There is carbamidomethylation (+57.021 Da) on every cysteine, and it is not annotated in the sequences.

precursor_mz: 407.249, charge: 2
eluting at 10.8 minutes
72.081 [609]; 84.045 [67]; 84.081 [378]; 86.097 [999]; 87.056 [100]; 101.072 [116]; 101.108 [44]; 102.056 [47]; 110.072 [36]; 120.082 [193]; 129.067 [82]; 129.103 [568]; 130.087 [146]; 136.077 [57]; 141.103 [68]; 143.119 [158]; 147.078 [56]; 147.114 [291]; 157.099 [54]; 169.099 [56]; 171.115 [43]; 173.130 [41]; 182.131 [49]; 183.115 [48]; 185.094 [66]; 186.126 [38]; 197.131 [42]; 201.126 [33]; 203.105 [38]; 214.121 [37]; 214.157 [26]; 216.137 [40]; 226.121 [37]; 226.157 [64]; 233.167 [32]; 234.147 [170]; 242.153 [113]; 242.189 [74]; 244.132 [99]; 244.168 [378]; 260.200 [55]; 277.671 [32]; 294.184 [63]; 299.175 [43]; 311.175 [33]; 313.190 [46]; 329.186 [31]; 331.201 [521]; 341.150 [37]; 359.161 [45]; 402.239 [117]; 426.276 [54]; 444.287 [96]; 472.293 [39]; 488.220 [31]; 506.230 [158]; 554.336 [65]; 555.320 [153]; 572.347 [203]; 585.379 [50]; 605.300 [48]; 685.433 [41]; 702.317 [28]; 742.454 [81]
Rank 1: AGIQLSPK (0.99)
Mods: none | Chemical formula: C36H64N10O11 | Matched intensity: 67% | Cleavages seen: 7 of 7 | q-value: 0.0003
Explained peaks: 86.10 = imm(L/I) | 129.10 = y1-18 | 331.20 = y3 | 84.08 = imm(K-17) | 244.17 = y2 | 147.11 = y1 | 572.35 = y5 | 143.12 = internal GI-28 | 555.32 = y5-17 | 130.09 = y1-17 | 101.07 = a2 | 242.15 = b3 | 444.29 = y4 | 129.07 = b2 | 742.45 = y7 | 84.05 = imm(Q-17) | 185.09 = internal SP | 554.34 = y5-18 | 226.16 = y2-18 | 157.10 = internal SP-28 | 426.28 = y4-18 | 183.12 = internal LS-18 | 313.19 = y3-18 | 101.11 = imm(K) | 299.18 = internal GIQ | 171.12 = internal GI | 685.43 = y6 | 173.13 = internal LS-28 | 201.13 = internal LS | 311.18 = internal QLS-18 | 277.67 = y5-18^2+ | 329.19 = internal QLS | 214.16 = a3

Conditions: Organism(s): Saccharomyces cerevisiae. Experimental condition: method: nano C18 LC, Orbitrap Fusion DDA, label-free. The proteins had been digested by trypsin. Fragmentation was done with HCD.